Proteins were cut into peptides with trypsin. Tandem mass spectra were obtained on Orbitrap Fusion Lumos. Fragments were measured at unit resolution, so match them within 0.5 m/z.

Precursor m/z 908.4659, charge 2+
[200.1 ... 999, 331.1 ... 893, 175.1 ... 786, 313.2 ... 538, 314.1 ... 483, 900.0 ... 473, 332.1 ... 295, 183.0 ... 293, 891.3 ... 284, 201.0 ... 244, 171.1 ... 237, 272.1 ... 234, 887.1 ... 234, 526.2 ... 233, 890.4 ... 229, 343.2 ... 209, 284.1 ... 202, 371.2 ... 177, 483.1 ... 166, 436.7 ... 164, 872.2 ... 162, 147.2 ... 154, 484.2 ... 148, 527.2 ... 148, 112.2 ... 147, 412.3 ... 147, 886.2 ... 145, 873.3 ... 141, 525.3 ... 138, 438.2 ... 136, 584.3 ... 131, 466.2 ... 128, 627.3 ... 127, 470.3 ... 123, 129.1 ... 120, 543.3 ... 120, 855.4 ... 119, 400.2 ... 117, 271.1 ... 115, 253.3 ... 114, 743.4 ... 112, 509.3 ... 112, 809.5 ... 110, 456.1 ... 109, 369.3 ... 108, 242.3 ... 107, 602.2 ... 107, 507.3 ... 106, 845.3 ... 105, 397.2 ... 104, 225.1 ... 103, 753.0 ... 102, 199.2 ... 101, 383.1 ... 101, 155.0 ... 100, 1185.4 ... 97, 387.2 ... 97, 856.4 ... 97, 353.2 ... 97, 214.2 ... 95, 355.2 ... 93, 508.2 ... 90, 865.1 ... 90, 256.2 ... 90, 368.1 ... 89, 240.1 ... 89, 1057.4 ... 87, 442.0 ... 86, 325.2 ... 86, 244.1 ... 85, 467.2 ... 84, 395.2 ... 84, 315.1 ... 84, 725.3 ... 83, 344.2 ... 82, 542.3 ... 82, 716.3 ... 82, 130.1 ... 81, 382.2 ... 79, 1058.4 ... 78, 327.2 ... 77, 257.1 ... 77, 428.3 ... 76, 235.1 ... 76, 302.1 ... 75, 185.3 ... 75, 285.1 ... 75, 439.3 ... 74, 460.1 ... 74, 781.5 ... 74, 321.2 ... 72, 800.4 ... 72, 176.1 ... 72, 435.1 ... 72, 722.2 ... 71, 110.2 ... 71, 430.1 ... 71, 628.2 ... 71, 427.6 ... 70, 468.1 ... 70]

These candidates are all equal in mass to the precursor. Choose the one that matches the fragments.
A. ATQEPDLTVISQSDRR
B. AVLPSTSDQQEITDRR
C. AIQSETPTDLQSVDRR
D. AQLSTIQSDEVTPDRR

D, that is, AQLSTIQSDEVTPDRR. b and y ions that find a matching peak: 6 for A, 6 for B, 6 for C and 10 for D.

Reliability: near certain, 99%
What each peak is:
y1	175.1
b2-NH3	183.0
b2	200.1
b3	313.2
y2	331.1
b4-H2O	382.2
b4-NH3	383.1
b4	400.2
y3-H2O	428.3
b5-H2O	483.1
y4-H2O	525.3
y4-NH3	526.2
y4	543.3
y5-NH3	627.3
b7-NH3 or y6-H2O	725.3
y6	743.4
y7-NH3	855.4
y9-NH3	1057.4